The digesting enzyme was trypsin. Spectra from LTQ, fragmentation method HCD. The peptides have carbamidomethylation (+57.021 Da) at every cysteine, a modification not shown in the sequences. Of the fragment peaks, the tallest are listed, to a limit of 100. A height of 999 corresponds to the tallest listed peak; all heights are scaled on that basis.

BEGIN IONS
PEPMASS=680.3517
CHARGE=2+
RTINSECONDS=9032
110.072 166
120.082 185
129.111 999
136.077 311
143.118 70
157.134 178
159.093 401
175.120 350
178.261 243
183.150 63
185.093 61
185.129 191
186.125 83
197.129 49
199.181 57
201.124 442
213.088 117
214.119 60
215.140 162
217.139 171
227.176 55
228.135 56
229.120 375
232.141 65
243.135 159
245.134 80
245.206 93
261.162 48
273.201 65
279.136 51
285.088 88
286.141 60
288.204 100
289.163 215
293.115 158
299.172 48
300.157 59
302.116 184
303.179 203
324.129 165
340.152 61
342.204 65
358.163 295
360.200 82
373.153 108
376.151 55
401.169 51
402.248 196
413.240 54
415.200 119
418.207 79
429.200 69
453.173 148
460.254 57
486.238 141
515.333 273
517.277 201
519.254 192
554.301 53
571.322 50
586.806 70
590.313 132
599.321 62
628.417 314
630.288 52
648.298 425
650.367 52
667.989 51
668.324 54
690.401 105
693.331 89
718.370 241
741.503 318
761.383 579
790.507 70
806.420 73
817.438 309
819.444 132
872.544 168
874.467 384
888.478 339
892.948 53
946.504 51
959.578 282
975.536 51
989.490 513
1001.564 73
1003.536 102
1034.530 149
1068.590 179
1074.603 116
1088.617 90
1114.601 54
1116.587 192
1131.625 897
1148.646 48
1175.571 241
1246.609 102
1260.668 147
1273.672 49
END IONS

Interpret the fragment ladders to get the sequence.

The precursor is at m/z 680.3517, its charge is 2+, and its neutral mass is 1358.689 Da.

y ladder as read from the C-terminus, with water plus a proton (19.018) as the base:
y1 175.120: +156.102 = R
y2 232.141: +57.021 = G
y3 303.179: +71.038 = A
y4 418.207: +115.028 = D
y5 519.254: +101.047 = T
y6 648.298: +129.044 = E
y7 761.383: +113.085 = L/I
y8 874.467: +113.084 = L/I
y9 989.490: +115.023 = D
y10 1175.571: +186.081 = W
y11 1246.609: +71.038 = A
Delta mass, final y ion to intact peptide (MH+): 113.09 = L/I

Series: b; read from: N-terminus; start: a proton (1.007):
b2 185.129: +184.122 = a gap that may be A + L/I (this step gives no order)
b4 486.238: +301.109 = a gap that may be D + W (this step gives no order)
b5 599.321: +113.083 = L/I

Peptide match LAWDLLETDAGR; calc. mass 1358.683 Da. The masses do not tell L from I, so that choice is not read from the ladders.

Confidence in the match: almost certain, 99%
Assignments:
ion	m/z
y(1) +R	175.12
y(2) +G	232.14
y(3) +A	303.18
y(4) +D	418.21
y(5) +T	519.25
y(6) +E	648.30
y(7) +L	761.38
y(8) +L	874.47
y(9) +D	989.49
y(10) +W	1175.57
y(11) +A	1246.61
b(2) +LA	185.13
b(4) +WD	486.24
b(5) +L	599.32
y(6)-H2O	630.29
a(2)	157.13
a(5)	571.32
int DLL	342.20
int AWD	373.15
int WDL	415.20
immonium W	159.09